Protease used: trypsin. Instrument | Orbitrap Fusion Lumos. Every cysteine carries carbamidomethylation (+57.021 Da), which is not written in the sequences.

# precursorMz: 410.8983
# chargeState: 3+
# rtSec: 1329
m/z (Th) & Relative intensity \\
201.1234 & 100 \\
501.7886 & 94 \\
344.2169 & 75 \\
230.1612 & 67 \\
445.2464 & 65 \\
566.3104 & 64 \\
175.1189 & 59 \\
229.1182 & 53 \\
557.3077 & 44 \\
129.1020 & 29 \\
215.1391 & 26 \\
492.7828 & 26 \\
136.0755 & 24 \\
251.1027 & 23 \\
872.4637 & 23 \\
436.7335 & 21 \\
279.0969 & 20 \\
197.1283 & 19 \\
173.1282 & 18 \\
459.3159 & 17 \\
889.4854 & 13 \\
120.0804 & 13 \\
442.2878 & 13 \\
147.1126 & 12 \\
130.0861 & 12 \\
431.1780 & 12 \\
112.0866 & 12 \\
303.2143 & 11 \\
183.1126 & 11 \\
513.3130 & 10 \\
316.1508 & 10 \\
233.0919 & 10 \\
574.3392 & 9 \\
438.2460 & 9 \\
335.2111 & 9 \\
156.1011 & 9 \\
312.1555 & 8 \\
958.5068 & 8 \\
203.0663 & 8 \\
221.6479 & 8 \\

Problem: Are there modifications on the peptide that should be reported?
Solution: Modifications to report: none.

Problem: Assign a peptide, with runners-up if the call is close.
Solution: VEISDLDKRR
Match confidence: 0.99

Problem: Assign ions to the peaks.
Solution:
112.09  imm R-NH3
175.12  y1+
201.12  a2+
203.07  internal SD
221.65  y3-NH3++
229.12  b2+
230.16  y3++
316.15  internal ISD
335.21  y5-H2O++
344.22  y5++
431.18  internal SDLD
436.73  y7-NH3++
442.29  y3-NH3+
445.25  y7++
459.32  y3+
492.78  y8-H2O++
501.79  y8++
513.31  internal LDKR
566.31  y9++
574.34  y4+
872.46  y7-NH3+
889.49  y7+

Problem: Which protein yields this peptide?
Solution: Hypothetical lipoprotein (Fjoh_1907, A5FIN2), residues 49 to 58.

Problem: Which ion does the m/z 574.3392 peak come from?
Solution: m/z 574.3392 = y4+; the last 4 residues (DKRR), charge 1+.

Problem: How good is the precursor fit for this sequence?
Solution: Calculated m/z 410.8982 implies an error of +0.2 ppm.